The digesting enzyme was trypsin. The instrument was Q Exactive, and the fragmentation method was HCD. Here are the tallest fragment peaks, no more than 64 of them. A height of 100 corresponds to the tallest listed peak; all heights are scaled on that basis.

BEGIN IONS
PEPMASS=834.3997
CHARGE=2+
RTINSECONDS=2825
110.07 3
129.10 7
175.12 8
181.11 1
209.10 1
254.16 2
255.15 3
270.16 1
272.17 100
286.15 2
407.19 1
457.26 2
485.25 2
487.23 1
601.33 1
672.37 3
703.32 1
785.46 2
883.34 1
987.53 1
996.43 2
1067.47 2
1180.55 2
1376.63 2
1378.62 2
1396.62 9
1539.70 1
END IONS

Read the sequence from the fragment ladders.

Neutral precursor mass: 1666.785 Da, from m/z 834.3997 at charge 2+.

Starting from water plus a proton (19.018), the y series reads from the C-terminus:
y1 175.12: +156.10 = R
y2 272.17: +97.05 = P
y ion 601.33: +329.16 = a stretch that the mass alone does not identify
y ion 672.37: +71.04 = A
y ion 785.46: +113.09 = L/I
y ion 987.53: +202.07 = tentatively A + M, or D + S, order unknown
y ion 1376.63: +389.10 = a stretch that the mass alone does not identify
y ion 1539.70: +163.07 = Y
Subtract the last y ion from the whole peptide (MH+): 128.09 = K

Series: b; read from: N-terminus; start: a proton (1.007):
b ion 407.19: +406.18 = a stretch that the mass alone does not identify
b ion 883.34: +476.15 = a stretch that the mass alone does not identify
b ion 996.43: +113.09 = L/I
b ion 1067.47: +71.04 = A
b ion 1180.55: +113.08 = L/I
b ion 1396.62: +216.07 = tentatively D + T, or E + S, order unknown
The last b ion falls 253.16 short of MH+ minus water, which corresponds to tentatively P + R, order unknown

Given the precursor mass, the b ion at 407.19 and the y ion at 1376.63 break bonds that are 115.02 apart: D
Given the precursor mass, the b ion at 407.19 and the y ion at 987.53 break bonds that are 274.08 apart: tentatively C(+57.02) + N, order unknown

Sequence with mass gaps: KYD[274.08][202.07]LAL[216.07]PR. L stands for leucine or isoleucine, which have the same mass.

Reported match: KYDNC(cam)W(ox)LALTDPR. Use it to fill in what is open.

NC(cam) accounts for the 274.08 gap (calc. 274.074).
W(ox) accounts for the 202.07 gap (calc. 202.074).
TD accounts for the 216.07 gap (calc. 216.075).
Whole peptide: calculated 1666.777 Da, measured 1666.785.

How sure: 0.90
Annotation: 272.17 y2 | 1396.62 b11 | 175.12 y1 | 255.15 y2-NH3 | 672.37 y6 | 996.43 b7 | 1067.47 b8 | 785.46 y7 | 1180.55 b9 | 1378.62 b11-H2O | 254.16 y2-H2O | 1376.63 y11 | 601.33 y5 | 883.34 b6 | 407.19 b3 | 1539.70 y12 | 987.53 y8